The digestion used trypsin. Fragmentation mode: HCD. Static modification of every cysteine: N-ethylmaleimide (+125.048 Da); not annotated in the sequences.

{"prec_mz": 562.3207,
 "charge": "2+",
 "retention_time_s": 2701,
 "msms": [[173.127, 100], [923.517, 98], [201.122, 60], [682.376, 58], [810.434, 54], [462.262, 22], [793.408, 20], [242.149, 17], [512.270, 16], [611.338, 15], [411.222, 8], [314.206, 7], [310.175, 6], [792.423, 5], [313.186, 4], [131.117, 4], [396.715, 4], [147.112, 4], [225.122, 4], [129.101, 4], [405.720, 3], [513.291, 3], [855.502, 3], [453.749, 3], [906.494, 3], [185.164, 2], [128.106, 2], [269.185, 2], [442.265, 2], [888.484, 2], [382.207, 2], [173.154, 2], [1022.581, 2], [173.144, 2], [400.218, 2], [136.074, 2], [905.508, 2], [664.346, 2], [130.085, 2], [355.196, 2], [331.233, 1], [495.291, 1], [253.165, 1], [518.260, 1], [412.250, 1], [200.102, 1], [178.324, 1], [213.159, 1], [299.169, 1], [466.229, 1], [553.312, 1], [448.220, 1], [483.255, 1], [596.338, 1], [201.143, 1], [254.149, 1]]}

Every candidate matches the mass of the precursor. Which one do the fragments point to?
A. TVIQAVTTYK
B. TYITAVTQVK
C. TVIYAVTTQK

The answer is A, TVIQAVTTYK. Matched b and y ions stand at 14 for A, 2 for B and 8 for C.

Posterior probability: 99%
Ions assigned: 129.101: y1-18 | 130.085: y1-17 | 136.074: Y immonium | 147.112: y1 | 173.127: a2 | 185.164: int VI-28 | 200.102: int QA | 201.122: b2 | 213.159: int VI | 242.149: int IQ | 299.169: int QAV | 310.175: y2 | 313.186: int IQA | 314.206: b3 | 396.715: y7-18^2+ | 400.218: int QAVT | 405.720: y7^2+ | 411.222: y3 | 442.265: b4 | 453.749: y8-17^2+ | 462.262: y8^2+ | 495.291: b5-18 | 512.270: y4 | 553.312: precursor-18^2+ | 611.338: y5 | 682.376: y6 | 792.423: y7-18 | 793.408: y7-17 | 810.434: y7 | 905.508: y8-18 | 906.494: y8-17 | 923.517: y8 | 1022.581: y9